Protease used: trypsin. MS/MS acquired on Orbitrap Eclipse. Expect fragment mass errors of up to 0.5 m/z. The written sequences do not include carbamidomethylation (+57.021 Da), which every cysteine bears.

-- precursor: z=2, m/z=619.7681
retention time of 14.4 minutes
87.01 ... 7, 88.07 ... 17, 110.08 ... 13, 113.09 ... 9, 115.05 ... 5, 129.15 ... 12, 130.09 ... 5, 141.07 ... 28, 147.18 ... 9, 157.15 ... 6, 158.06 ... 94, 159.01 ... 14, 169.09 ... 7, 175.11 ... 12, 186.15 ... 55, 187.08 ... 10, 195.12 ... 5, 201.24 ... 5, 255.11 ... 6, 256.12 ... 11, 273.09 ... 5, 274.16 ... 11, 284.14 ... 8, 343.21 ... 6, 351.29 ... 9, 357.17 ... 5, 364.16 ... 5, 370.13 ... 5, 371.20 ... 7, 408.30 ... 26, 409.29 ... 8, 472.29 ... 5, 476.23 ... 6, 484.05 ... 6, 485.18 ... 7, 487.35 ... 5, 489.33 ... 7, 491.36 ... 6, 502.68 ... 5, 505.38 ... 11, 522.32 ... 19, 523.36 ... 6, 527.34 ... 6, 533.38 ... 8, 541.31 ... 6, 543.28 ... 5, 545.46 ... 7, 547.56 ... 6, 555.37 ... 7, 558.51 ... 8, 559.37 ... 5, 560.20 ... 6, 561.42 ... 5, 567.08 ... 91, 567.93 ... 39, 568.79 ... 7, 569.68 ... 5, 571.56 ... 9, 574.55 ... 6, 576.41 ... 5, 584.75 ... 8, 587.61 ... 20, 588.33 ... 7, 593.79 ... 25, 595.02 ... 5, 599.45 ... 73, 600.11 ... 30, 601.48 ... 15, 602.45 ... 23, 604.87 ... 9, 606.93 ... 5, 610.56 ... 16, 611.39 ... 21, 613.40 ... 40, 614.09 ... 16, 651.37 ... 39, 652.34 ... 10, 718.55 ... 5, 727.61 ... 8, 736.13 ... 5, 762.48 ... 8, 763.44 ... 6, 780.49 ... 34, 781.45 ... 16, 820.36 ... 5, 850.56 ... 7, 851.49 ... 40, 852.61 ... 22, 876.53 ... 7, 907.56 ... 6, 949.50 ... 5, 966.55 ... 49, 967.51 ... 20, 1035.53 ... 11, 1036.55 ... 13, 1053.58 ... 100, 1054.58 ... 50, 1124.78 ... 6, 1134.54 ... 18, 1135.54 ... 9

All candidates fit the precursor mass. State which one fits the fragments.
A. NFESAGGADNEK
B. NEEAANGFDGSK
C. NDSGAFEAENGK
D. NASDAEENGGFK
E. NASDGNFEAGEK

D: NASDAEENGGFK.

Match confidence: high, 99%
Peak assignments:
1053.58 y10
158.06 a2
186.15 b2
1054.58 y10 iso1
966.55 y9
851.49 y8
651.37 y6
780.49 y7
408.30 y4
852.61 y8 iso1
967.51 y9 iso1
522.32 y5
781.45 y7 iso1
1036.55 y10-NH3
129.15 y1-H2O
505.38 y5-NH3
256.12 b3-NH3
1035.53 y10-H2O
652.34 y6 iso1
351.29 y3
147.18 y1
409.29 y4 iso1
762.48 y7-H2O
371.20 b4-NH3
588.33 b6
169.09 b2-NH3
523.36 y5 iso1
255.11 b3-H2O
527.34 y10^2
370.13 b4-H2O
949.50 y9-NH3